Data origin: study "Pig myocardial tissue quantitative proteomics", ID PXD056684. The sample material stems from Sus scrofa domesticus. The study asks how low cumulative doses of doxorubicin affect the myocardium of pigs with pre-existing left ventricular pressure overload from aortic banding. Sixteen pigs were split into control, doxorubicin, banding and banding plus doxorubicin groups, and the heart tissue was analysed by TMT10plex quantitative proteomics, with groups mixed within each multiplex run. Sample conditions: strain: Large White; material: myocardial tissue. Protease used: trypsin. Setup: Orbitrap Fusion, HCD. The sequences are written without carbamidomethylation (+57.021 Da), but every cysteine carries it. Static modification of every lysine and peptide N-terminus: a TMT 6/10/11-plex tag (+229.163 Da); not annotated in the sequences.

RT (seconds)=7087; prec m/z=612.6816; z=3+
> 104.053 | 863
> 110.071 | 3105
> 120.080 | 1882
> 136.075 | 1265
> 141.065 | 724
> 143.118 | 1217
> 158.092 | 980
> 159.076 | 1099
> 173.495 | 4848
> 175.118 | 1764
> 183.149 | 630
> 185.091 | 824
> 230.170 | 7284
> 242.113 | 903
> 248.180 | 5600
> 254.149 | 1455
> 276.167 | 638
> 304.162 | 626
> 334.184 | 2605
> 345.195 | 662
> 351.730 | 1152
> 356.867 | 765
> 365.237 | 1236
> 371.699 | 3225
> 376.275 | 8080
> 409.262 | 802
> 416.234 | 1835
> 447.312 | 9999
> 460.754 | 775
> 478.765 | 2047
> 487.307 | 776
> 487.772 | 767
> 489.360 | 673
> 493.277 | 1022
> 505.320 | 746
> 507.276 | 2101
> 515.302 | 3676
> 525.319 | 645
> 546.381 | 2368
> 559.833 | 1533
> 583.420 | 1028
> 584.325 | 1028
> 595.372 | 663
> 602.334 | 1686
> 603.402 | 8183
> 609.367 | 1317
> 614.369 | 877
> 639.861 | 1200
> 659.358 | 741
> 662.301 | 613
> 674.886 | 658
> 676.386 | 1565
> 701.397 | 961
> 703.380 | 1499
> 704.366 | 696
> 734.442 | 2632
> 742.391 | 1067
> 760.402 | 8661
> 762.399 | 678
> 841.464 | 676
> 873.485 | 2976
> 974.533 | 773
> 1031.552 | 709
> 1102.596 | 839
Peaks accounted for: 104.053 -> immonium M; 141.065 -> int. TG-H2O; 159.076 -> int. TG; 230.170 -> intact tag; 345.195 -> b1; 376.275 -> y1; 416.234 -> b2; 447.312 -> y2; 487.307 -> a3; 515.302 -> b3; 546.381 -> y3; 584.325 -> b4-H2O; 602.334 -> b4; 603.402 -> y4; 703.380 -> b5; 734.442 -> y5; 742.391 -> b6-H2O; 760.402 -> b6; 873.485 -> b7; 974.533 -> b8; 1031.552 -> b9; 1102.596 -> b10
Suggested sequence: DAVSTGLTGAMGVAK
Confidence in the match: 99%
PTMs: only the fixed ones | Molecular formula: C73[13C]8H140N18[15N]2O25S | Share of listed intensity explained: 54% | Bonds covered: 14 of 14